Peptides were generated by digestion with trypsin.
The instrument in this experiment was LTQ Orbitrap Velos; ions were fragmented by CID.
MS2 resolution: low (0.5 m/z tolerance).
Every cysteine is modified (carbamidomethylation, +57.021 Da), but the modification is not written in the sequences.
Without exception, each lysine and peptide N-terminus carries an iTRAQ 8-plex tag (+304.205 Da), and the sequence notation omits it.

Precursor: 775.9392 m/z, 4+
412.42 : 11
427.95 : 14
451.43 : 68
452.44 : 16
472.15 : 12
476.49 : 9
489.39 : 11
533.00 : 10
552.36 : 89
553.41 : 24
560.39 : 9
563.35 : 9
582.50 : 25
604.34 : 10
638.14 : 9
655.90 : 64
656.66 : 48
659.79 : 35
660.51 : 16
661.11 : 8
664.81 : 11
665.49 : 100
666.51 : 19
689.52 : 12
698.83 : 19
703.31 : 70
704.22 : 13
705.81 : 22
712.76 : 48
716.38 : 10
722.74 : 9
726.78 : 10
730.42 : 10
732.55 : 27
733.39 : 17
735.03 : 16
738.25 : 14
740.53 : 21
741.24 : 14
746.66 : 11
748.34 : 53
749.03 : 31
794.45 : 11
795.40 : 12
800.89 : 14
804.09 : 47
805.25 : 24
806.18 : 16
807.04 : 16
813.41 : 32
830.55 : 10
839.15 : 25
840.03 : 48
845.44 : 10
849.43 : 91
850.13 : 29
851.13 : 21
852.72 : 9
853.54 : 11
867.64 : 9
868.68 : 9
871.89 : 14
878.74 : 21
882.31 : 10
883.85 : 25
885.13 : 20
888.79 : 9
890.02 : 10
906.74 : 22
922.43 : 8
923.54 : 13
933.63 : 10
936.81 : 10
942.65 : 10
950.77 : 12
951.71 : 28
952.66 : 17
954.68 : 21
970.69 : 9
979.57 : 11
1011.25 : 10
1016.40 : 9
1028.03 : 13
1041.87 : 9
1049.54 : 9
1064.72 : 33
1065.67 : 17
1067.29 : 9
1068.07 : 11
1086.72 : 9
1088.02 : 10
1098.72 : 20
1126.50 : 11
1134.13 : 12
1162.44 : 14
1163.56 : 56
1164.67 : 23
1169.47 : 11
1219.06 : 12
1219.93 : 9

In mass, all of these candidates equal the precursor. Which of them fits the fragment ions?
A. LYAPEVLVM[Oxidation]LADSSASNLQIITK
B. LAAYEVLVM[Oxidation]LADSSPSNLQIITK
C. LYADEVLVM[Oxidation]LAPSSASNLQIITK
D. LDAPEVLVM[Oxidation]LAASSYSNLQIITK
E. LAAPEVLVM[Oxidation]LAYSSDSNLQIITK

Candidate B: LAAYEVLVM[Oxidation]LADSSPSNLQIITK. Matched ions (b and y): 9 for A, 16 for B, 7 for C, 10 for D and 8 for E.

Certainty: very high
Marked peaks: 451.43 (y1), 552.36 (y2), 665.49 (y3), 906.74 (y5), 659.79 (y9^2), 746.66 (y11^2), 804.09 (y12^2), 489.39 (b2), 560.39 (b3), 951.71 (b6), 1064.72 (b7), 1163.56 (b8), 748.34 (b11^2), 849.43 (b13^2), 1041.87 (b17^2), 1162.44 (b19^2), 933.63 (b6-H2O), 452.44 (y1 iso1), 553.41 (y2 iso1), 666.51 (y3 iso1), 952.66 (b6 iso1), 1065.67 (b7 iso1), 1164.67 (b8 iso1)